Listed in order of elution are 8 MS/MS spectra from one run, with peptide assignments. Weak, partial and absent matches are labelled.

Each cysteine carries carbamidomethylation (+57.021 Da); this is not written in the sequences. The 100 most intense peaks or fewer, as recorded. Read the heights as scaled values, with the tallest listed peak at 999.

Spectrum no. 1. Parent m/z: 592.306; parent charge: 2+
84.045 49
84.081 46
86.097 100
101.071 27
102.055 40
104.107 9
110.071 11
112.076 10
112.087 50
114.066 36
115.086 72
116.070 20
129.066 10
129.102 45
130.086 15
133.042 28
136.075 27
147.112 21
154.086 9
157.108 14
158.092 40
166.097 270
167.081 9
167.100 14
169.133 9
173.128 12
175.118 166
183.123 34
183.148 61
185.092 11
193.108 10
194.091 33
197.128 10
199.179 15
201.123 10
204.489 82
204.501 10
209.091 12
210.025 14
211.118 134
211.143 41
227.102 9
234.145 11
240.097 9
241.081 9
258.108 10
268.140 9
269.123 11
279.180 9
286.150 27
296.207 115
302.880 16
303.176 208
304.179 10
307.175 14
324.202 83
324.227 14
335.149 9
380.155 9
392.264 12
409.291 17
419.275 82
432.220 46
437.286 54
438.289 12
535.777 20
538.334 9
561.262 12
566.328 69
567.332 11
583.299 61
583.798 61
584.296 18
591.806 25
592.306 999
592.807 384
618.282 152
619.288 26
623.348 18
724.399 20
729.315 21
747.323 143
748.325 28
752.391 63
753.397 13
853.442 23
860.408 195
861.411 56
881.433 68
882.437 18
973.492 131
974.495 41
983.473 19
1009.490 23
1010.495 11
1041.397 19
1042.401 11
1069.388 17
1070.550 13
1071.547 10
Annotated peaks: no assignments
Peptide call: no peptide assigned

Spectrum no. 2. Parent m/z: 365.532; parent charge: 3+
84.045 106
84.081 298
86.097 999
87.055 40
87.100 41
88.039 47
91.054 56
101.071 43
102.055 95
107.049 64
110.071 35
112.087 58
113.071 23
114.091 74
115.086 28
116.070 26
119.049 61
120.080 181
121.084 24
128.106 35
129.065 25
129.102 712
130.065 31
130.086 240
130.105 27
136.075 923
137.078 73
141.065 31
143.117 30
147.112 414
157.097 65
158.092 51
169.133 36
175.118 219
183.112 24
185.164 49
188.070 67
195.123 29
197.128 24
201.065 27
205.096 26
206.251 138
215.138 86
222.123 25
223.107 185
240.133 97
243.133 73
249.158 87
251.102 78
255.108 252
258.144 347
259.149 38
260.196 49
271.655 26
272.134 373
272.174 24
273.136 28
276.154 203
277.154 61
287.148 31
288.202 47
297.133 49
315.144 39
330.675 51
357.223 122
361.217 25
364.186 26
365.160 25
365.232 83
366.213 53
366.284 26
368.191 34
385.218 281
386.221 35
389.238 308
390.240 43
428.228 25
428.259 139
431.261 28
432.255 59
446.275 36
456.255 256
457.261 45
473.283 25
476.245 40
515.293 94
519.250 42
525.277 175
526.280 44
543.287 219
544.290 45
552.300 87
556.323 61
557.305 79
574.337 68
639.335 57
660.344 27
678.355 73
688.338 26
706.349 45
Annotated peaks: 147.112 y1 +K; 276.154 y2 +E; 389.238 y3 +L; 195.123 y3(2+); 552.300 y4 +Y; 639.335 y5 +S; 272.134 b2 +DR; 385.218 b3 +L; 456.255 b4 +A; 543.287 b5 +S; 706.349 b6 +Y; 129.102 y1-18; 130.086 y1-17; 258.144 y2-18; 255.108 b2-17; 368.191 b3-17; 525.277 b5-18; 688.338 b6-18; 88.039 a1; 357.223 a3; 428.259 a4; 515.293 a5; 678.355 a6; 215.138 internal-LE-28; 223.107 internal-SY-28; 243.133 internal-LE; 249.158 internal-YL-28; 251.102 internal-SY; 277.154 internal-YL; 364.186 internal-SYL; 84.045 immonium E-18; 84.081 immonium K-17; 86.097 immonium L/I; 102.055 immonium E; 112.087 immonium R-17; 136.075 immonium Y; 87.100 immonium L/I 13C; 130.105 y1-18 13C; 137.078 immonium Y 13C; 259.149 y2-18 13C; 273.136 b2 13C; 386.221 b3 13C; 390.240 y3 13C; 457.261 b4 13C; 526.280 b5-18 13C; 544.290 b5 13C
Peptide call: DRLASYLEK
Conf.: 99%
Modifications: none; Chemical formula: C48H79N13O16; Calculated mass: 1093.5768 Da; Organism: Mus musculus; Order not fixed by the main ion series: D1-R2

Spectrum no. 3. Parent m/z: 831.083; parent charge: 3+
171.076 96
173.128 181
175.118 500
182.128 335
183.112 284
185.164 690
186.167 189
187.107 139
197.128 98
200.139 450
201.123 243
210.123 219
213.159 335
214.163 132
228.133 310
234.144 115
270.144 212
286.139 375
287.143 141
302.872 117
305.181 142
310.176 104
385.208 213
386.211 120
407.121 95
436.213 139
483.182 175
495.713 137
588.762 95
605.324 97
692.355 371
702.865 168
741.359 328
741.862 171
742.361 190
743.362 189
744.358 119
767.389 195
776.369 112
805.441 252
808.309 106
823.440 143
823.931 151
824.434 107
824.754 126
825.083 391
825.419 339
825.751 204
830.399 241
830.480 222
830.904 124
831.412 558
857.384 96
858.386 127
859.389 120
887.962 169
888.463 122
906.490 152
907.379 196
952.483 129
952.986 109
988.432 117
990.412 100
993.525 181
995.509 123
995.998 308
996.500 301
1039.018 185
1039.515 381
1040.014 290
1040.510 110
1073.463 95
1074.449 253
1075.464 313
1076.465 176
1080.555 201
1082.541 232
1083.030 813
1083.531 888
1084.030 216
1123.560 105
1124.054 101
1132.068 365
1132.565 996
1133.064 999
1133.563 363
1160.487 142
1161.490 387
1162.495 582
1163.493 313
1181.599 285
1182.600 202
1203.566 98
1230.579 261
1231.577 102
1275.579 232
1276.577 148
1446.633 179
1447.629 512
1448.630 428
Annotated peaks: 175.118 y1 +R; 702.865 y11(2+); 767.389 y12(2+) +Q[Deamidated]; 823.931 y13(2+) +L; 887.962 y14(2+) +Q; 952.483 y15(2+) +E; 995.998 y16(2+) +S; 1039.515 y17(2+) +S; 1083.030 y18(2+) +S; 1132.565 y19(2+) +V; 228.133 b2 +QV; 1123.560 y19-18(2+); 210.123 b2-18; 310.176 b3-17; 200.139 a2; 825.083 p-18(3+); 824.434 y13(2+) 13C; 825.419 p-18(3+) 13C; 825.751 p-18(3+) 13C2; 888.463 y14(2+) 13C; 952.986 y15(2+) 13C; 996.500 y16(2+) 13C; 1040.014 y17(2+) 13C; 1040.510 y17(2+) 13C2; 1083.531 y18(2+) 13C; 1084.030 y18(2+) 13C2; 1124.054 y19-18(2+) 13C; 1133.064 y19(2+) 13C; 1133.563 y19(2+) 13C2
Peptide call: QVVSSSEQLQ[Deamidated]SCQTEIIELRR
Conf.: 75%
Alternatives: QVVSSSEQ[Deamidated]LQSCQTEIIELRR (20%)

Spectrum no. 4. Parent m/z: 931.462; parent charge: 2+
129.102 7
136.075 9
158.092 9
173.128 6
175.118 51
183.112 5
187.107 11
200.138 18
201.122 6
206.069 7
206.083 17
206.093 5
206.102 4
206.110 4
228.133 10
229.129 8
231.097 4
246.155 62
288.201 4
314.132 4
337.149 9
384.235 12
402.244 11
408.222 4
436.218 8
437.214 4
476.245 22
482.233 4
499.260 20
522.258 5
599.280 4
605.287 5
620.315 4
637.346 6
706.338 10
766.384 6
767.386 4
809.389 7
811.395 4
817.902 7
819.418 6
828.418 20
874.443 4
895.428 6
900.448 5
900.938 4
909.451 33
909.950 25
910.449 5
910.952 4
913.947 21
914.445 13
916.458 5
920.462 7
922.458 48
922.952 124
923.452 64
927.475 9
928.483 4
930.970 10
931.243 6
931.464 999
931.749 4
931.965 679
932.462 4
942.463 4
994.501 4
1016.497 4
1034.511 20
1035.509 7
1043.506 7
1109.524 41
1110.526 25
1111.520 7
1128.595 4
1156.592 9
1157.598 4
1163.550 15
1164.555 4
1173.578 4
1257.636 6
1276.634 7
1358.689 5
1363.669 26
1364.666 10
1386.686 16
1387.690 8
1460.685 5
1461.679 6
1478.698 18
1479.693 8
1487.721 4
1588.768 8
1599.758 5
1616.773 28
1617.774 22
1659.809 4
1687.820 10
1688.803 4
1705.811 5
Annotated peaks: 175.118 y1 +R; 246.155 y2 +A; 476.245 y4 +TE; 605.287 y5 +E; 706.338 y6 +T; 819.418 y7 +L; 920.462 y8 +T; 1034.511 y9 +N; 1163.550 y10 +E; 1276.634 y11 +L; 1363.669 y12 +S; 1478.698 y13 +D; 817.902 y14(2+) +R; 874.443 y15(2+) +L; 228.133 b2 +NL; 384.235 b3 +R; 499.260 b4 +D; 828.418 b7 +SLE; 942.463 b8 +N; 1043.506 b9 +T; 522.258 b9(2+); 1156.592 b10 +L; 1257.636 b11 +T; 1386.686 b12 +E; 1487.721 b13 +T; 1616.773 b14 +E; 1687.820 b15 +A; 158.092 y1-17; 229.129 y2-17; 1016.497 y9-18; 1460.685 y13-18; 1461.679 y13-17; 809.389 y14-17(2+); 482.233 b4-17; 811.395 b7-17; 620.315 b11-18(2+); 1599.758 b14-17; 200.138 a2; 1128.595 a10; 1358.689 a12; 1588.768 a14; 1659.809 a15; 922.458 p-18(2+); 922.952 p-17(2+); 931.464 p(2+); 173.128 internal-SL-28; 183.112 internal-SL-18; 201.122 internal-SL; 231.097 internal-TE; 923.452 p-17(2+) 13C; 931.965 p(2+) 13C; 932.462 p(2+) 13C2; 1035.509 y9 13C; 1157.598 b10 13C; 1164.555 y10 13C; 1364.666 y12 13C; 1387.690 b12 13C; 1479.693 y13 13C; 1617.774 b14 13C
Peptide call: NLRDSLENTLTETEAR
Conf.: 99%
Modifications: none; Chemical formula: C75H128N24O31; Calculated mass: 1860.9177 Da; Order not fixed by the main ion series: none

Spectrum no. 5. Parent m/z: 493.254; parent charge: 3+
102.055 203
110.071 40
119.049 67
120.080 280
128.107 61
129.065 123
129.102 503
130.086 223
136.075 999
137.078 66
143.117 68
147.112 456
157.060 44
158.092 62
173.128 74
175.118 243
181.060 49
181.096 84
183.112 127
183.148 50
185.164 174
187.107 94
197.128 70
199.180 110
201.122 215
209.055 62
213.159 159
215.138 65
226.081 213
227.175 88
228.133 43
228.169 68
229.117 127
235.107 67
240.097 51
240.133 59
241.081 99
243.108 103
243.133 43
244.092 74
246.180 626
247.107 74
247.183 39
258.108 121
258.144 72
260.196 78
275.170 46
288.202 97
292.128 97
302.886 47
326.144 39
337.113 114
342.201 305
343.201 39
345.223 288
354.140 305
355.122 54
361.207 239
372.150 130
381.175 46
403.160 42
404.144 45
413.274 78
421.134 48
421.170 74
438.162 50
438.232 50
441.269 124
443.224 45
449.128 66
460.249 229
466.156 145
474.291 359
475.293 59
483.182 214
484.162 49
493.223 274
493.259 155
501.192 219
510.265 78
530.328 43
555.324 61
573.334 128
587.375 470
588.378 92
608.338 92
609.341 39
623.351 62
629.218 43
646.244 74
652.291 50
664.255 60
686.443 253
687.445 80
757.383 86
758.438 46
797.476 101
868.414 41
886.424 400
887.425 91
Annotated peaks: 147.112 y1 +K; 246.180 y2 +V; 361.207 y3 +D; 474.291 y4 +L; 587.375 y5 +L; 686.443 y6 +V; 244.092 b2 +QN[Deamidated]; 372.150 b3 +Q; 501.192 b4 +E; 664.255 b5 +Y; 129.102 y1-18; 130.086 y1-17; 228.169 y2-18; 797.476 y7-17; 226.081 b2-18; 354.140 b3-18; 355.122 b3-17; 483.182 b4-18; 484.162 b4-17; 646.244 b5-18; 342.201 internal-LLD; 403.160 internal-QEY-18; 421.170 internal-QEY; 441.269 internal-VLLD; 102.055 immonium E; 136.075 immonium Y; 137.078 immonium Y 13C; 247.183 y2 13C; 343.201 internal-LLD 13C; 475.293 y4 13C; 588.378 y5 13C; 687.445 y6 13C
Peptide call: QN[Deamidated]QEYQVLLDVK
Conf.: 40%
Alternatives: QNQ[Deamidated]EYQVLLDVK (35%); Q[Deamidated]NQEYQVLLDVK (25%)

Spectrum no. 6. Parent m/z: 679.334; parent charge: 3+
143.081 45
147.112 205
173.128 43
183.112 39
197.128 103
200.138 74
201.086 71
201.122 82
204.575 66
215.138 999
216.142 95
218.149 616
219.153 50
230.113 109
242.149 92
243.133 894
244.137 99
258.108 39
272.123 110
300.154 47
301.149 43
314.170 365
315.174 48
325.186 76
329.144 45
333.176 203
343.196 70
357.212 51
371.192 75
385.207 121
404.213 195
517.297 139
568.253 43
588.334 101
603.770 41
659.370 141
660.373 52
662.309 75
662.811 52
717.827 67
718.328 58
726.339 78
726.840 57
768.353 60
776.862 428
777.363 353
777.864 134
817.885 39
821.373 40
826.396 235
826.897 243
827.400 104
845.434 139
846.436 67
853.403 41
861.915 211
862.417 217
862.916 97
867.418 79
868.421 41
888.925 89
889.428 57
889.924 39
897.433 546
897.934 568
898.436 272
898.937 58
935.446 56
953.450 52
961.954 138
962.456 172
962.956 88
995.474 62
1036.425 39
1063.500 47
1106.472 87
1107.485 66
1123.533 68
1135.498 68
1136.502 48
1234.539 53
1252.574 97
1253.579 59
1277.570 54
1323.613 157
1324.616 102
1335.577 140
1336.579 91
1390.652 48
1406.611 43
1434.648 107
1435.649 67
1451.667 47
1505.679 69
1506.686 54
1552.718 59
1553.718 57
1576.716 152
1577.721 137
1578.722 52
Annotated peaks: 147.112 y1 +K; 218.149 y2 +A; 333.176 y3 +D; 897.433 y9; 1552.718 y15; 776.862 y15(2+); 961.954 y19(2+); 243.133 b2 +LE; 300.154 b3 +G; 371.192 b4 +A; 200.138 y2-18; 201.122 y2-17; 768.353 y15-17(2+); 888.925 y18-17(2+); 215.138 a2; 343.196 a4; 143.081 internal-AA; 201.086 internal-AE; 230.113 internal-EQ-28; 242.149 internal-GAI; 258.108 internal-EQ; 329.144 internal-QAE; 357.212 internal-AALT; 216.142 a2 13C; 219.153 y2 13C; 244.137 b2 13C; 777.363 y15(2+) 13C; 777.864 y15(2+) 13C2; 889.428 y18-17(2+) 13C; 889.924 y18-17(2+) 13C2; 898.436 y9 13C; 962.456 y19(2+) 13C; 962.956 y19(2+) 13C2; 1553.718 y15 13C
Peptide call: LEGAIAQAEQQGEAALTDAK and a sodium ion in place of a proton (+21.982 Da), position not fixed by the fragments
Conf.: 40%

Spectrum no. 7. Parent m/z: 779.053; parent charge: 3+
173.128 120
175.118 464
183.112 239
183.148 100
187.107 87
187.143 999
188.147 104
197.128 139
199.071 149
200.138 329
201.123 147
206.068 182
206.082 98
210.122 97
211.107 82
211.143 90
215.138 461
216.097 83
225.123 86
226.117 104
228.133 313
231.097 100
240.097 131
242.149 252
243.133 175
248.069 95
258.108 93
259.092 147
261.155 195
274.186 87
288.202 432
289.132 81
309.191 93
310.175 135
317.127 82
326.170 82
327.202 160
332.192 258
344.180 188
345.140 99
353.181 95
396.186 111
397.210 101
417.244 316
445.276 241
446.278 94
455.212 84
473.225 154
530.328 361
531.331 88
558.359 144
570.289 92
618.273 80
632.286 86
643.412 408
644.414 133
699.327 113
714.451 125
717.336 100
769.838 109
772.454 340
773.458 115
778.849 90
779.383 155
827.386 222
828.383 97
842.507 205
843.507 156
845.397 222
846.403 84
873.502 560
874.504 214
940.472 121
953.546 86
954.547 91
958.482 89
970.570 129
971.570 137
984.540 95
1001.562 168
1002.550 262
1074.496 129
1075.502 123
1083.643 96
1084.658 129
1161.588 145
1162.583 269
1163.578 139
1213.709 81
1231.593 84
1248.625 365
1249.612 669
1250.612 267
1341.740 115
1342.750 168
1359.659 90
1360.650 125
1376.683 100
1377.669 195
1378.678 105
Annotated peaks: 175.118 y1 +R; 288.202 y2 +L; 417.244 y3 +E; 530.328 y4 +I; 643.412 y5 +I; 772.454 y6 +E; 873.502 y7 +T; 1001.562 y8 +Q; 1161.588 y9 +C; 1248.625 y10 +S; 1376.683 y11 +Q; 228.133 b2 +QV; 327.202 b3 +V; 717.336 b7; 845.397 b8 +Q; 958.482 b9 +L; 984.540 y8-17; 1231.593 y10-17; 1359.659 y11-17; 210.122 b2-18; 211.107 b2-17; 309.191 b3-18; 310.175 b3-17; 397.210 b4-17; 570.289 b6-18; 699.327 b7-18; 827.386 b8-18; 940.472 b9-18; 200.138 a2; 326.170 internal-TEI-18; 344.180 internal-TEI; 345.140 internal-SEQ; 531.331 y4 13C; 644.414 y5 13C; 773.458 y6 13C; 828.383 b8-18 13C; 846.403 b8 13C; 874.504 y7 13C; 1162.583 y9 13C; 1163.578 y9 13C2
Peptide call: QVVSSSEQLQSCQTEIIELR selected as M+1
Conf.: 40%
Alternatives: QVVSSSEQLQ[Deamidated]SCQTEIIELR (25%); QVVSSSEQLQSCQ[Deamidated]TEIIELR (20%)

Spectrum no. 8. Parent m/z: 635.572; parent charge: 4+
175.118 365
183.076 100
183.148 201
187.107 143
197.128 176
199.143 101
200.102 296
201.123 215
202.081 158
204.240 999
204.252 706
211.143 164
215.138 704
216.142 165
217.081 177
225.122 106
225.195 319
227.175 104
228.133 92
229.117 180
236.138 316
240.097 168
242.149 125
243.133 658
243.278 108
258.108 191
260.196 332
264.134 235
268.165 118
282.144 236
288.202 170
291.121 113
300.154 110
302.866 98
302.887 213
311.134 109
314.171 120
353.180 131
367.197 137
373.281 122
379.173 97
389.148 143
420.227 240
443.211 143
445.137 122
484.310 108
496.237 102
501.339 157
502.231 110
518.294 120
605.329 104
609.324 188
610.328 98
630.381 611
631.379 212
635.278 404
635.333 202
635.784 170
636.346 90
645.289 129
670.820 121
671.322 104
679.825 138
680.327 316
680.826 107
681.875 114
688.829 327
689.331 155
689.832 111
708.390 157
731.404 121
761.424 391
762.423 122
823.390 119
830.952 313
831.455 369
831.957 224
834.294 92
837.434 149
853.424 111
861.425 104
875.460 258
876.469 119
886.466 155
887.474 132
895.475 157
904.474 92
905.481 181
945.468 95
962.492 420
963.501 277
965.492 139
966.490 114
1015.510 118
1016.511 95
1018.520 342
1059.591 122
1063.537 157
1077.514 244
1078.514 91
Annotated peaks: no assignments
Peptide call: unidentified

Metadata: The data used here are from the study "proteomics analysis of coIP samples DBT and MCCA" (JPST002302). The sample was prepared from Mus musculus. Conditions of this sample: genotype: wild type; treatment: anti-MCCA antibody pull-down. Enzymatic digestion was performed using trypsin. Run on Q Exactive, fragmented with HCD.